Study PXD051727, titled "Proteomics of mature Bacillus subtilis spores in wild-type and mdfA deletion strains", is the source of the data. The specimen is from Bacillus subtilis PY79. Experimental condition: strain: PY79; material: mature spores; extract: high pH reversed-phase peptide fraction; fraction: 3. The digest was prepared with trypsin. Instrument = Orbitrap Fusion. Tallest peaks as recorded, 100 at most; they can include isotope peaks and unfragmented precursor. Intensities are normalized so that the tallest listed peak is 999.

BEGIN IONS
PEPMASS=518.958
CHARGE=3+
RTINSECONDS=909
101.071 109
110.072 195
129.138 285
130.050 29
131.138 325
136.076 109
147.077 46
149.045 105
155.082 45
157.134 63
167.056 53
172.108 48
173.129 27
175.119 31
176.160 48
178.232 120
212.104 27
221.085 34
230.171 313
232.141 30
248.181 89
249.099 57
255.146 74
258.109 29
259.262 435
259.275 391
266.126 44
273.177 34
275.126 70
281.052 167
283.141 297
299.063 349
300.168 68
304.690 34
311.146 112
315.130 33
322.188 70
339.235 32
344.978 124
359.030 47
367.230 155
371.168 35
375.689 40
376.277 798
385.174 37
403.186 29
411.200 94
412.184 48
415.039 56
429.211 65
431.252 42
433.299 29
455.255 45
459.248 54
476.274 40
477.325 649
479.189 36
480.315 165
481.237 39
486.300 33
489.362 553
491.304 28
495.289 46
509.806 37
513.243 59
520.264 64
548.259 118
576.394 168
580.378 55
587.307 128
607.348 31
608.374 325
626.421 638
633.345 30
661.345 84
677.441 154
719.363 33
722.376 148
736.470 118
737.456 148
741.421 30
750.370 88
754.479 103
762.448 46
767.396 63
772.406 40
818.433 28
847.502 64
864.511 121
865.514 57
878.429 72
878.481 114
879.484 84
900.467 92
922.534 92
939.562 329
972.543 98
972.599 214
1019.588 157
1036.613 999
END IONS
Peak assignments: imm(Q) 101.071 | imm(H) 110.072 | reporter ion 129.138 | reporter ion 131.138 | imm(Y) 136.076 | a2 157.134 | whole tag 230.171 | b3 322.188 | b6++ 375.689 | y1 376.277 | int(HHQ) 403.186 | a4 431.252 | b4 459.248 | y6-NH3++ 476.274 | y2 477.325 | b8-H2O++ 481.237 | y3 576.394 | b5 587.307 | y4 677.441 | a6 722.376 | b6 750.370 | b7 878.429
Leading candidate: ALHHQYQTVTK[TMT6plex]
Reliability: high
Chemical formula: C67[13C]4H112N19[15N]O19; Calculated monoisotopic mass: 1553.8517 Da; Source protein: Putative teichuronic acid biosynthesis glycosyltransferase TuaC (tuaC, O32272); Protein positions: 376-386